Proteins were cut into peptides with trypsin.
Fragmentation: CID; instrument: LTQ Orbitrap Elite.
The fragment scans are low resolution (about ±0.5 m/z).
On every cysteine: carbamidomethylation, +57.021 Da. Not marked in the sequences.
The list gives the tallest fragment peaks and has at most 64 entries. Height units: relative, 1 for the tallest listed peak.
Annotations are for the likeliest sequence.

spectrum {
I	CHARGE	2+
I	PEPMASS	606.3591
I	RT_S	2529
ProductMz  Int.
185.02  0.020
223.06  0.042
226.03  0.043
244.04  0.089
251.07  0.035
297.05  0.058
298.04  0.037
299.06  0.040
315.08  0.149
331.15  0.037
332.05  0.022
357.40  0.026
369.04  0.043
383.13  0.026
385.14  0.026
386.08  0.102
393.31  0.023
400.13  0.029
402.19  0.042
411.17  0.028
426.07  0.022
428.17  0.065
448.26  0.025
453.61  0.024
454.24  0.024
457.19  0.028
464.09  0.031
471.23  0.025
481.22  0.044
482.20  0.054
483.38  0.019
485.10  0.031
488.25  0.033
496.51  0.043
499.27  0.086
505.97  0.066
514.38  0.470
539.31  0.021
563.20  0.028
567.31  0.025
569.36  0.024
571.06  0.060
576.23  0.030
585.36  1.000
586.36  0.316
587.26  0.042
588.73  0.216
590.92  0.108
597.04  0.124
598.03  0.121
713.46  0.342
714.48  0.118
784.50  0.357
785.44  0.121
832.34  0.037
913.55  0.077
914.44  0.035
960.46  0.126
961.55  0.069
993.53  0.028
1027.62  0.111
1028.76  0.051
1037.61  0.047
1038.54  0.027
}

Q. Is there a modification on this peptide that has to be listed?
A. No modifications to list.

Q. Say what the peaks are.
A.
y_4 488.25
y_5 +P 585.36
y_6 +K 713.46
y_7 +A 784.50
y_8 +E 913.55
y_9 +N 1027.62
y_9++ 514.38
b_4 428.17
b_5 +A 499.27
b_10 1037.61
y_5-H2O 567.31
b_4-NH3 411.17
b_5-H2O 481.22
b_5-NH3 482.20
a_4 400.13
b_5-NH3 13C 483.38
y_5 13C 586.36
y_6 13C 714.48
y_7 13C 785.44
y_8 13C 914.44
y_9 13C 1028.76
b_10 13C 1038.54

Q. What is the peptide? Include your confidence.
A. AINEAKPSLIR
Confidence in the match: 99%
Could also be: none

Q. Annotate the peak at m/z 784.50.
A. The peak at m/z 784.50 is assigned to y_7, which represents the last 7 residues (AKPSLIR), charge 1+.

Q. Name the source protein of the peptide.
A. Metal-dependent carboxypeptidase (HNR31_002281, A0A7V9Z7J1), residues 339 to 349.